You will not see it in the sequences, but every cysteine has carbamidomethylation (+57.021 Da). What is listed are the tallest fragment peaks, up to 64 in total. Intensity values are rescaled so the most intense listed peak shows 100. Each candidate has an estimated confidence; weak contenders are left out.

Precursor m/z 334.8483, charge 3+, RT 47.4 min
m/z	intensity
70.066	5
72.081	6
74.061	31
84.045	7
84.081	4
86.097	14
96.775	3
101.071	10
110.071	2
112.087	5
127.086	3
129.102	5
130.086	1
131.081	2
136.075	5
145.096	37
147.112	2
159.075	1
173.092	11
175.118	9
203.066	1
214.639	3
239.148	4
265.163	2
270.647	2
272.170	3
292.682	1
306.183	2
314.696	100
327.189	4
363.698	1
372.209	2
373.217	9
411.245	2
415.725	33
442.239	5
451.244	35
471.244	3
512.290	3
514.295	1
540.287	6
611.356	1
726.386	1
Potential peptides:
1) TASDVRPTR | confident
Modifications: none | Formula: C40H71N15O15 | Bonds covered: 7 of 8 | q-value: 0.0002 | Neutral mass: 1001.523 Da | Order taken from the database: P7-T8
Marked peaks:
175.118  y1
373.217  y3
265.163  y4++
314.696  y5++
372.209  y6++
415.725  y7++
451.244  y8++
173.092  b2
512.290  y4-NH3
611.356  y5-NH3
306.183  y5-NH3++
726.386  y6-NH3
363.698  y6-NH3++
442.239  y8-H2O++
74.061  a1
145.096  a2
131.081  int AS-CO
159.075  int AS
203.066  int SD
70.066  imm. P
72.081  imm. V
112.087  imm. R-NH3

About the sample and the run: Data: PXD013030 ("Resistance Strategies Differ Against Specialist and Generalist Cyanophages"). Conditions of this sample: organism: Synechococcus; treatment: cyanophage infection. The protease here was trypsin. The instrument in this experiment was Q Exactive; ions were fragmented by HCD.